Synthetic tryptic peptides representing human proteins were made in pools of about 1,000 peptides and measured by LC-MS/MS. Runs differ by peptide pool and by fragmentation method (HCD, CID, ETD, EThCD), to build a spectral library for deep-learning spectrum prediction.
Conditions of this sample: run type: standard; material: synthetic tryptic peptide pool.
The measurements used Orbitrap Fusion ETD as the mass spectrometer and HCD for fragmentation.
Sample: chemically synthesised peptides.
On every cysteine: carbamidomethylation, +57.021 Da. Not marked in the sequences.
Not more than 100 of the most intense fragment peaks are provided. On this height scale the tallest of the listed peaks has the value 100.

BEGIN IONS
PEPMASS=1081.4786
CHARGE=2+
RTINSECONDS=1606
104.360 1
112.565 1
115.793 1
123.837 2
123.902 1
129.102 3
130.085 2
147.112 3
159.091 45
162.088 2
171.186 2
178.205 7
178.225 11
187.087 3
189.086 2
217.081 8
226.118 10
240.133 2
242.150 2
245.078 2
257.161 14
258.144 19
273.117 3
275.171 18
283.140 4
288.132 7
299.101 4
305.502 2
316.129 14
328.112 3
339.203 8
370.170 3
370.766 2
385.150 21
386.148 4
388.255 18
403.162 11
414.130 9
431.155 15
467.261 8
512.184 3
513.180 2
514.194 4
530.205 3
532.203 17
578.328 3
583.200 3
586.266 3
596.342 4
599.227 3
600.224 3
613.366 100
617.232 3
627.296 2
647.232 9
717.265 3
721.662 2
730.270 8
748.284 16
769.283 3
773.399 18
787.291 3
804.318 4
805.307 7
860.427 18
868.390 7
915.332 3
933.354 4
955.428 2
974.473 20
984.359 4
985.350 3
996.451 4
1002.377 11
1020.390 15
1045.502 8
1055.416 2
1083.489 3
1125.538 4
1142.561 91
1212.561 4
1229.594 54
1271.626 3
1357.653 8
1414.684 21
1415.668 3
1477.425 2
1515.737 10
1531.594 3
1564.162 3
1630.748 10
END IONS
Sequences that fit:
- DTWEDTGQSPANSCPQIQK 99%
Molecular formula: C89H136N26O35S | Calculated monoisotopic mass: 2160.9382 Da | Error: +2.1 ppm | Bond coverage: 16 of 18 | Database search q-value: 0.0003 | Neutral mass: 2160.943 Da | Residues the ladder does not order: D1-T2, P15-Q16
Assigned peaks:
129.102	y(1)-H2O
130.085	y(1)-NH3
147.112	y(1)
159.091	Imm-W
189.086	a(2)
217.081	b(2)
226.118	int(PQ)
242.150	int(QI)
245.078	int(ED)
257.161	y(2)-H2O
258.144	y(2)-NH3
273.117	int(GQS)
275.171	y(2)
283.140	int(PAN)
288.132	int(TW)
316.129	int(WE)
339.203	int(PQI)
370.170	int(GQSP)
385.150	b(3)-H2O
386.148	int(CPQ)
388.255	y(3)
403.162	b(3)
431.155	int(WED)
467.261	int(PQIQ)
514.194	b(4)-H2O
530.205	int(PANSC)
532.203	b(4)
596.342	y(5)-NH3
613.366	y(5)
647.232	b(5)
730.270	b(6)-H2O
748.284	b(6)
773.399	y(6)
787.291	b(7)-H2O
805.307	b(7)
860.427	y(7)
933.354	b(8)
974.473	y(8)
1002.377	b(9)-H2O
1020.390	b(9)
1045.502	y(9)
1125.538	y(10)-NH3
1142.561	y(10)
1212.561	y(11)-NH3
1229.594	y(11)
1357.653	y(12)
1414.684	y(13)
1415.668	y(13) M+1
1515.737	y(14)
1630.748	y(15)